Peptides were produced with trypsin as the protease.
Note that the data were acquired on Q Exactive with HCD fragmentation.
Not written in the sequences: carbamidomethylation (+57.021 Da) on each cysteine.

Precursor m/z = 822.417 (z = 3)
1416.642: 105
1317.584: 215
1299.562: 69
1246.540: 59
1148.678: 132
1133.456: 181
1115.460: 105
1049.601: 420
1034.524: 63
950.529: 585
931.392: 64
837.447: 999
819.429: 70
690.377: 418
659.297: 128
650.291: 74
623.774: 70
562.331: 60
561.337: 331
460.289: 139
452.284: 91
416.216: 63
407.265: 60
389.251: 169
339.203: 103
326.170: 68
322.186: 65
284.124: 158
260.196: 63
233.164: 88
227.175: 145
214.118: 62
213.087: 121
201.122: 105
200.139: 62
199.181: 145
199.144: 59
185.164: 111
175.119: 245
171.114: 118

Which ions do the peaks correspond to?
{"171.114": "int(AV)", "175.119": "y1", "199.144": "int(VV)", "201.122": "int(TV)", "389.251": "y3", "460.289": "y4", "561.337": "y5", "623.774": "b11++", "650.291": "b12-H2O++", "659.297": "b12++", "690.377": "y6", "819.429": "y7-H2O", "837.447": "y7", "931.392": "b8", "950.529": "y8", "1049.601": "y9", "1115.460": "b10-H2O", "1133.456": "b10", "1148.678": "y10", "1246.540": "b11", "1299.562": "b12-H2O", "1317.584": "b12", "1416.642": "b13"}

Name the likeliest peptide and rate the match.
ENEDDKTVSDLAVVLFETATLR
Assignment confidence: secure

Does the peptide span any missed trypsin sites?
Cleavage did not occur after K6; the total is 1.

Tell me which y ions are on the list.
y1, y3, y4, y5, y6, y7, y8, y9 and y10.

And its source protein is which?
Endoplasmin (HSP90B1, H0ZLS8), residues 701 to 722.

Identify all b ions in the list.
b8, b10, b11, b12 and b13.